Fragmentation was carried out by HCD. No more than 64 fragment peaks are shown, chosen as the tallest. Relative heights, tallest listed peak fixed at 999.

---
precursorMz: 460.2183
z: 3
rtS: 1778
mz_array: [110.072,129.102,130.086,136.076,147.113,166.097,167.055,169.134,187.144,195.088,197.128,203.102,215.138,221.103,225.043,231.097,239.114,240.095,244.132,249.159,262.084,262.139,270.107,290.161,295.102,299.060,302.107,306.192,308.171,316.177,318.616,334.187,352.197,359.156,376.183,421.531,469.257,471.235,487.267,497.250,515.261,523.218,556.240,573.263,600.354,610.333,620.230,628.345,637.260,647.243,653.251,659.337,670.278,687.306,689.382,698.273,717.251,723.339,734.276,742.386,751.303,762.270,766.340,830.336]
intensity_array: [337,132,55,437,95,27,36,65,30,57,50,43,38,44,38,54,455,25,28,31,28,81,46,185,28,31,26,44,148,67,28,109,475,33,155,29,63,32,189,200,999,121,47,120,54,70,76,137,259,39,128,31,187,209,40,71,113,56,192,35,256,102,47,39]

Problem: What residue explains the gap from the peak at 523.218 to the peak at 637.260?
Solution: The gap equals 114.042 and corresponds to asparagine (N), which has a residue mass of 114.043.

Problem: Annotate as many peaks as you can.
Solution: 147.113 is y1 +K | 262.139 is y2 +D | 376.183 is y3 +N | 523.218 is y4 +M(+15.99) | 637.260 is y5 +N | 751.303 is y6 +N | 239.114 is b2 +HT | 352.197 is b3 +I | 515.261 is b4 +Y | 628.345 is b5 +I | 742.386 is b6 +N | 129.102 is y1-H2O | 130.086 is y1-NH3 | 359.156 is y3-NH3 | 573.263 is y5-CH4SO | 620.230 is y5-NH3 | 687.306 is y6-CH4SO | 734.276 is y6-NH3 | 221.103 is b2-H2O | 334.187 is b3-H2O | 497.250 is b4-H2O | 610.333 is b5-H2O | 487.267 is a4 | 600.354 is a5 | 187.144 is int(TI-CO) | 197.128 is int(TI-H2O) | 215.138 is int(TI) | 262.084 is int(NM(+15.99)) | 110.072 is imm. H | 136.076 is imm. Y

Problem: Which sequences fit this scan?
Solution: HTIYINNM(+15.99)NDK, probability 99%

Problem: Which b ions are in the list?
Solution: b2, b3, b4, b5 and b6.

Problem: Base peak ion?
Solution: Peak m/z 515.261 -> b4: the first 4 residues (HTIY), charge 1+.

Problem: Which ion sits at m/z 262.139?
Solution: Identity of m/z 262.139: y2 - the last 2 residues (DK), charge 1+.